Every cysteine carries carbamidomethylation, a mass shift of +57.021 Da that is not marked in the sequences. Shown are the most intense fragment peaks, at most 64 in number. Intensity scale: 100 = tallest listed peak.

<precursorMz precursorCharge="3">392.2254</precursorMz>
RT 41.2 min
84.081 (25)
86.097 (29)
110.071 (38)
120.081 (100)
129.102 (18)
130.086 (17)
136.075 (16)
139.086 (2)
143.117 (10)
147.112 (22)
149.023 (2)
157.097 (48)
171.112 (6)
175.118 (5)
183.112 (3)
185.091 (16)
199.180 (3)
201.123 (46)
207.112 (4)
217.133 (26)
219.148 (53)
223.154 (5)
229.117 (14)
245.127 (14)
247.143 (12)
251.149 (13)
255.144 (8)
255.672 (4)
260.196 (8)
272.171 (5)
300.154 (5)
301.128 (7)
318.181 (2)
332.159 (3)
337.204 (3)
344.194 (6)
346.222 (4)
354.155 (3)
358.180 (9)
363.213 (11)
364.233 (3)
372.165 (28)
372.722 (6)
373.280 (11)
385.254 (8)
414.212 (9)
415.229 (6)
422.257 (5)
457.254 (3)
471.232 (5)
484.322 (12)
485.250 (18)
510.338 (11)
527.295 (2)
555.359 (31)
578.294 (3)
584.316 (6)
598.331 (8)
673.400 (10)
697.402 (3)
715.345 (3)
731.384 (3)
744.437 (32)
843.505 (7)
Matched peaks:
* 147.112 = y1
* 260.196 = y2
* 373.280 = y3
* 510.338 = y4
* 255.672 = y4^2
* 673.400 = y5
* 337.204 = y5^2
* 744.437 = y6
* 372.722 = y6^2
* 843.505 = y7
* 422.257 = y7^2
* 363.213 = y9^3
* 185.091 = b2
* 332.159 = b3
* 129.102 = y1-18
* 130.086 = y1-17
* 157.097 = a2
* 143.117 = internal-VA-28
* 171.112 = internal-VA
* 217.133 = internal-PF-28
* 219.148 = internal-FV-28
* 223.154 = internal-HL-28
* 245.127 = internal-PF
* 247.143 = internal-FV
* 251.149 = internal-HL
* 301.128 = internal-YH
* 318.181 = internal-FVA
* 344.194 = internal-PFV
* 364.233 = internal-HLL
* 372.165 = internal-AYH
* 414.212 = internal-YHL
* 471.232 = internal-VAYH
* 485.250 = internal-AYHL
* 527.295 = internal-YHLL
* 578.294 = internal-PFVAY
* 84.081 = Imm-K-17
* 86.097 = Imm-L/I
* 110.071 = Imm-H
* 120.081 = Imm-F
* 136.075 = Imm-Y
Candidates, best first: {"SPFVAYHLLK": 0.99}
PTMs: none | Monoisotopic mass: 1173.6546 Da | Mass error: -0.2 ppm | Matched intensity: 77% | Bonds covered: 9 of 9 | Source protein: Small ribosomal subunit protein uS19c (rps19, A0T0I2) | Measured neutral mass: 1173.654 Da | Order not shown by the fragments: none

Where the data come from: Sample from Phaeodactylum tricornutum. The sample: material: cells. Digested with trypsin. Spectra from Q Exactive Plus.